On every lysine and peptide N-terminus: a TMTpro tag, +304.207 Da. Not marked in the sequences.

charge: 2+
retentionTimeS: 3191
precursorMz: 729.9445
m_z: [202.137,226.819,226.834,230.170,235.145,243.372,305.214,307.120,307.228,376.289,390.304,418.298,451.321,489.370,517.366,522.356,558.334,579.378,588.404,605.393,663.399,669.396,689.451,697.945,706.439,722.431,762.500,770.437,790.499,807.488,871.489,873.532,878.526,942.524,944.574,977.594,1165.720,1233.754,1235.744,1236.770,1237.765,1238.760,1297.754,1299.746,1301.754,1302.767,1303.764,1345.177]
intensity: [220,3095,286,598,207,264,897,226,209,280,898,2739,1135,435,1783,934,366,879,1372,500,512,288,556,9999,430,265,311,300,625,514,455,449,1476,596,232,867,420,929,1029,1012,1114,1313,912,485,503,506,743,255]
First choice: LVATTM[+15.9949]AK 0.99
Modifications: oxidation on M6 | Chemical formula: C52[13C]14H117N11[15N]4O18S | Calculated monoisotopic mass: 1457.8773 Da | Matched intensity: 63% | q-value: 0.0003 | Protein: Isovaleryl-CoA dehydrogenase (Bd1201, Q6MNP2) | Location: 363-370 | Protein's organism: Bdellovibrio bacteriovorus | Observed mass: 1457.874 Da | Order not shown by the fragments: none
What each peak is:
451.321,y1 +K
522.356,y2 +A
669.396,y3 +M[+15.9949]
770.437,y4 +T
871.489,y5 +T
942.524,y6 +A
418.298,b1 +L
517.366,b2 +V
588.404,b3 +A
689.451,b4 +T
790.499,b5 +T
605.393,y3-CH4SO
706.439,y4-CH4SO
807.488,y5-CH4SO
878.526,y6-CH4SO
977.594,y7-CH4SO
873.532,b6-CH4SO
944.574,b7-CH4SO
390.304,a1
489.370,a2
762.500,a5
697.945,parent-CH4SO^2+
305.214,whole tag

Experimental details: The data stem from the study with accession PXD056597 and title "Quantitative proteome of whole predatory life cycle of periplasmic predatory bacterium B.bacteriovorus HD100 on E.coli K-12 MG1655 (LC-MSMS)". The sample analysed here came from Bdellovibrio bacteriovorus HD100. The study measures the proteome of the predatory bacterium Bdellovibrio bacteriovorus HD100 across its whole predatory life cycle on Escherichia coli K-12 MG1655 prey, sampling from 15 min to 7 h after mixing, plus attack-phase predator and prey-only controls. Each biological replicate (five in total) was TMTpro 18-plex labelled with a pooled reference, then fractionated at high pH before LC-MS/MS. Recorded for this sample: strain: HD100 and K-12 MG1655; material: cell pellet; genotype: wild type; medium: Ca/HEPES buffer. The peptides result from digestion with trypsin. The measurements were made on Orbitrap Fusion Lumos.